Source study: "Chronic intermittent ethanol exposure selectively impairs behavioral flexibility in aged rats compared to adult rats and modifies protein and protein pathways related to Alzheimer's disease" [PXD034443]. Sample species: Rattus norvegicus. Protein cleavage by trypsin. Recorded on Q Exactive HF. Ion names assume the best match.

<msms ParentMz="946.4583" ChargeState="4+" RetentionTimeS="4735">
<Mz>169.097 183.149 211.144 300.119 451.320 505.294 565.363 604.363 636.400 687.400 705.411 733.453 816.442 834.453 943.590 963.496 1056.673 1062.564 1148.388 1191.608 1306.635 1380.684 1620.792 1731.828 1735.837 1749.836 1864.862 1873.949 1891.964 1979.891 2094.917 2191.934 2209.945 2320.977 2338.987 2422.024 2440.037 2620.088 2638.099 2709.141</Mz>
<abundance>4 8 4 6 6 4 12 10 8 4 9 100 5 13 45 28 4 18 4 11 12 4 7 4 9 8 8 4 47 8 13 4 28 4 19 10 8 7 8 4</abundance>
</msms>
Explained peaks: 169.097 internal PA, 183.149 internal LP-28, 211.144 internal LP, 451.320 y1, 565.363 y2, 636.400 y3, 733.453 y4, 943.590 y6, 1056.673 y7, 1620.792 b12, 1731.828 b13-18, 1749.836 b13, 1864.862 b14, 1979.891 b15, 2094.917 b16, 2191.934 b17-18, 2209.945 b17, 2320.977 b18-18, 2338.987 b18, 2422.024 b19-18, 2440.037 b19, 2638.099 b21-18, 2709.141 b22-18
Ranking:
#1 AEVTEEVEDGK(tmtpro)EEDDDDETESALPIPANK(tmtpro) (prob. 0.99)
Elemental formula: C146[13C]14H254N34[15N]4O66
Precursor error: +0.1 ppm
Share of listed intensity explained: 62%
Source protein: STE20-like serine/threonine-protein kinase (Slk, O08815)
Residues: 309-337
Species: Rattus norvegicus
Measured neutral mass: 3781.804 Da